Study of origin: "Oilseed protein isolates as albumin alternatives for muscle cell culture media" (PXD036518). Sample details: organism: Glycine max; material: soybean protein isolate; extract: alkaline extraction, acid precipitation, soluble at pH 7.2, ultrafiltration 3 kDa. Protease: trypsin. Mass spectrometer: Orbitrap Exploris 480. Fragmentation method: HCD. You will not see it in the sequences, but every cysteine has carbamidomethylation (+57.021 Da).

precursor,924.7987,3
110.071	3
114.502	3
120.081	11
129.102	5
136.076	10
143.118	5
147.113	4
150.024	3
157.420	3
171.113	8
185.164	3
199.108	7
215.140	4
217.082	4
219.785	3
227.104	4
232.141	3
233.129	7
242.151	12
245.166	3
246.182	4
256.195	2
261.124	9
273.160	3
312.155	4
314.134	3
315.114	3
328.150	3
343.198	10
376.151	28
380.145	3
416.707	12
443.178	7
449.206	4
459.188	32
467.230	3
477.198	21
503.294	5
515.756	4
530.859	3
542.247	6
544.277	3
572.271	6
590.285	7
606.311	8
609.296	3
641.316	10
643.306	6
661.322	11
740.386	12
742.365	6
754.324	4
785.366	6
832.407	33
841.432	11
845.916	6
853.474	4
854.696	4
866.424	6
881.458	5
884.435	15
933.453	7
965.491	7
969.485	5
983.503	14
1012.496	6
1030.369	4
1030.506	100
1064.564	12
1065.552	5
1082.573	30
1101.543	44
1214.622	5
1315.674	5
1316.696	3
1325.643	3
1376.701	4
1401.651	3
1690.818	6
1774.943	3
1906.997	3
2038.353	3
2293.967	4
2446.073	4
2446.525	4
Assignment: IQTPTDEVVVPYDTLAPTPEGSSEVK - very strong
PTMs: none; Molecular formula: C122H194N28O45; Precursor error: -0.4 ppm; Bond coverage: 15 of 25; Taxon: Glycine max; Precursor neutral mass: 2771.374 Da; Residues the ladder does not order: I1-Q2, P4-E7, P11-D13, P19-E20, G21-E24
Labelled peaks:
129.10 → y1-H2O
136.08 → imm(Y)
147.11 → y1
171.11 → internal TP-CO
199.11 → internal TP
215.14 → internal TL
217.08 → internal TD
227.10 → internal PE
233.13 → internal PY-CO
242.15 → b2
246.18 → y2
261.12 → internal PY
314.13 → internal PTD
328.15 → internal TPE
343.20 → b3
376.15 → internal PYD
380.15 → internal YDT
416.71 → y8++
443.18 → internal PTDE
467.23 → y9++
477.20 → internal PYDT
515.76 → y10++
542.25 → internal PTDEV
590.29 → internal PYDTL
606.31 → y6
641.32 → internal PTDEVV
661.32 → internal PYDTLA
785.37 → b7
832.41 → y8
845.92 → y16++
866.42 → b8-H2O
884.44 → b8
933.45 → y9
965.49 → b9-H2O
983.50 → b9
1012.50 → y10-H2O
1030.51 → y10
1064.56 → b10-H2O
1065.55 → b10-NH3
1082.57 → b10
1101.54 → y11
1214.62 → y12
1315.67 → y13
1690.82 → y16